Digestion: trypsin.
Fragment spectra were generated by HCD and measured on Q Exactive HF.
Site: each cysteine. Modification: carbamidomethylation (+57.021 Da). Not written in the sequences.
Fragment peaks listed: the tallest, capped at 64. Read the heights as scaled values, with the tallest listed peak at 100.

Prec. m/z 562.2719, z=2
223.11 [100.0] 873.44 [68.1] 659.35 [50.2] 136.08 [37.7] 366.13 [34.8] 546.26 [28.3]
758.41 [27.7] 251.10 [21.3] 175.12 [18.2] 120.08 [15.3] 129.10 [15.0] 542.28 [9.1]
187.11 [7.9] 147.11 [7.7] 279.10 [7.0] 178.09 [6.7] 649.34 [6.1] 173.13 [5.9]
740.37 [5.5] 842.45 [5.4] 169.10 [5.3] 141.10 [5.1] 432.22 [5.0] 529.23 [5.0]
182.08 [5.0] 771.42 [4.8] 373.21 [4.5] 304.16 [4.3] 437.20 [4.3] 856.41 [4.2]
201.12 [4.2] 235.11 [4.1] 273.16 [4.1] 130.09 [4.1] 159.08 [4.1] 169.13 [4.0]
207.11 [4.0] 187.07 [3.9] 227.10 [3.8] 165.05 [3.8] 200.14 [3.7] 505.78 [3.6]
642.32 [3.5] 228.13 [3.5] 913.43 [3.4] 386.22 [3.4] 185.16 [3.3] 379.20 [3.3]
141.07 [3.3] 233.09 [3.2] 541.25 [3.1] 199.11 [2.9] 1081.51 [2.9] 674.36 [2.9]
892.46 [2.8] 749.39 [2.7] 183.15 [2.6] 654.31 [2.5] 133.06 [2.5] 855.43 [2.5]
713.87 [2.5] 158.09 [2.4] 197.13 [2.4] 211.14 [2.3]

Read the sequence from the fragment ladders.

The precursor's neutral mass is 1122.529 Da, given m/z 562.2719 and charge 2+.

y ions: C-terminus first, starting mass water plus a proton (19.018):
y1 175.12: +156.10 = R
y2 304.16: +129.04 = E
y3 432.22: +128.06 = Q
y4 546.26: +114.04 = N
y5 659.35: +113.09 = L/I
y6 758.41: +99.06 = V
y7 873.44: +115.03 = D
Whole peptide (MH+) minus the last y ion: 250.10 = possibly S + Y (order not shown)

Series: b; read from: N-terminus; start: a proton (1.007):
b2 251.10: +250.09 = possibly S + Y (order not shown)
b3 366.13: +115.03 = D

From these steps alone: {250.09}DVLNQER. I and L are not distinguished.

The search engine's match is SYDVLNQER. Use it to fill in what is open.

250.09: SY, 250.095 by calculation
The peptide's calculated mass is 1122.531 Da.

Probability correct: 0.99
Assigned peaks: 223.11 (a2); 873.44 (y7); 659.35 (y5); 136.08 (immonium Y); 366.13 (b3); 546.26 (y4); 758.41 (y6); 251.10 (b2); 175.12 (y1); 279.10 (internal-YD); 432.22 (y3); 529.23 (y4-17); 304.16 (y2); 856.41 (y7-17); 200.14 (internal-LN-28); 642.32 (y5-17); 228.13 (internal-LN); 233.09 (b2-18); 855.43 (y7-18); 158.09 (y1-17)